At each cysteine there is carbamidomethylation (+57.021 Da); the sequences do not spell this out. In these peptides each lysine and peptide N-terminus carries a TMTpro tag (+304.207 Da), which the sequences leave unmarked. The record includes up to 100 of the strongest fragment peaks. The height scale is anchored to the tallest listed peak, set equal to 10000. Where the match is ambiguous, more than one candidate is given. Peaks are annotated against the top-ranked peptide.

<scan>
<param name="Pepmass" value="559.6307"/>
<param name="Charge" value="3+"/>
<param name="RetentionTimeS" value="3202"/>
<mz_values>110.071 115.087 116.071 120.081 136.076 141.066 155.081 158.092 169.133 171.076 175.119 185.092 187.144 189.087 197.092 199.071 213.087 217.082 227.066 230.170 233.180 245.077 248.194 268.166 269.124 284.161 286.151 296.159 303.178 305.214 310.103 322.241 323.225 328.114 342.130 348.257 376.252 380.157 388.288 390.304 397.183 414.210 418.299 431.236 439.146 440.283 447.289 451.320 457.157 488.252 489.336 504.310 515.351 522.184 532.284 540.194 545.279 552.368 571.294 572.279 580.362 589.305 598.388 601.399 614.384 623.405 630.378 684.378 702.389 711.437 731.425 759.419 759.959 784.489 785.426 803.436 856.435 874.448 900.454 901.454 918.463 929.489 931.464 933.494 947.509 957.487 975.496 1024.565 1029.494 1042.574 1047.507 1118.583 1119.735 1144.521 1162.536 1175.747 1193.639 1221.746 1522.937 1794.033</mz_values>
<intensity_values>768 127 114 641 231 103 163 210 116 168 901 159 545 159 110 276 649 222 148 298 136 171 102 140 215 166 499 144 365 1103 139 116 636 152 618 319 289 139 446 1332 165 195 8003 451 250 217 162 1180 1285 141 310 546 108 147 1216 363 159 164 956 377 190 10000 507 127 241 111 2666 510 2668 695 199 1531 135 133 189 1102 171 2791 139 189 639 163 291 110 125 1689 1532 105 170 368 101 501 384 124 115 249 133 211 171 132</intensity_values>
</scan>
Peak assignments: 589.305 [y5], 418.299 [b1], 874.448 [b5], 702.389 [y6], 630.378 [b3], 957.487 [b6-H2O], 975.496 [b6], 759.419 [b4], 390.304 [a1], 457.157 [int PDED], 532.284 [y4], 305.214 [cleaved tag], 803.436 [y7], 571.294 [y5-H2O], 175.119 [y1], 213.087 [int PD], 918.463 [y8], 342.130 [int PDE], 684.378 [y6-H2O], 286.151 [y2-NH3], 431.236 [y3], 572.279 [y5-NH3], 303.178 [y2], 199.071 [int DT-H2O], 217.082 [int DT], 158.092 [y1-NH3], 731.425 [a4], 414.210 [y3-NH3], 785.426 [y7-H2O], 245.077 [int DE], 856.435 [b5-H2O], 1029.494 [y9-H2O], 185.092 [int PD-CO], 189.087 [int DT-CO], 227.066 [int DE-H2O], 900.454 [y8-H2O], 1144.521 [y10-H2O], 1162.536 [y10], 515.351 [b2], 1047.507 [y9]
Possible identities: {"IPDEDTIGTQQR": "secure"}
Modifications: only the fixed ones
Formula: C64[13C]7H118N18[15N]2O26
Bonds covered: 11 of 11
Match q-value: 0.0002
Species: Rattus norvegicus
Precursor neutral mass: 1675.870 Da

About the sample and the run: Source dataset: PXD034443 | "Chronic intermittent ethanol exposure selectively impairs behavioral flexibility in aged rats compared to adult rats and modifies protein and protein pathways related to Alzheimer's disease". The material is from Rattus norvegicus. The sample: material: hippocampus; time: young adult (8 weeks old at start); tmt mix: ethanol gavage and water gavage rats; fraction: 12. Cleaved with trypsin. Data acquired on Q Exactive HF.